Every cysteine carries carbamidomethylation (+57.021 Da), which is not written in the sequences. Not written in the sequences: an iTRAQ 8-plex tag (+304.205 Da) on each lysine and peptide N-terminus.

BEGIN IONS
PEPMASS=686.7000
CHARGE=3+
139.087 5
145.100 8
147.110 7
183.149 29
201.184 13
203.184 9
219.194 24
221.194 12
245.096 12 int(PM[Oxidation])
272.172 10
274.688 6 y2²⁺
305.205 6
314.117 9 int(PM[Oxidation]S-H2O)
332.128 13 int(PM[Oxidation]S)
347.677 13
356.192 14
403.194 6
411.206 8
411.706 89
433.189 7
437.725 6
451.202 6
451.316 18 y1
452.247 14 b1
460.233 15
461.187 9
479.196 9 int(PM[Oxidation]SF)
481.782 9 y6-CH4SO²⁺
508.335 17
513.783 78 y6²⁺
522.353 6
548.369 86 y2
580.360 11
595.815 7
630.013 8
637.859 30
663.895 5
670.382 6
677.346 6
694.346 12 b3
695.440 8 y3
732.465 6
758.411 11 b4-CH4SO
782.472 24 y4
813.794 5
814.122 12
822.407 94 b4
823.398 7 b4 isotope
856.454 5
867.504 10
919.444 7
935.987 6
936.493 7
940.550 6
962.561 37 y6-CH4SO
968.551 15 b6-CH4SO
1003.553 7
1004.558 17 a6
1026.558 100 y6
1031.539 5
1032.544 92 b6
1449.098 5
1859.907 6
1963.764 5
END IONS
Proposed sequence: M[Oxidation]QNQPIPM[Oxidation]SFPK
Confidence in the match: 85%
Could also be: M[Oxidation]QNQPIP[Oxidation]MSFPK [10%]
The doubt is over which residue is modified.
Calculated mass: 2057.0899 Da
Intensity explained: 58%
Bonds covered: 8 of 11
Measured neutral mass: 2057.078 Da

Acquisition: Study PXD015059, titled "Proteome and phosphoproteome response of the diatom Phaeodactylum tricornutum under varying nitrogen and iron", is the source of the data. The sample originates from Phaeodactylum tricornutum. Sample conditions: material: cells; fraction: fraction 1. Acquired on LTQ Orbitrap Velos.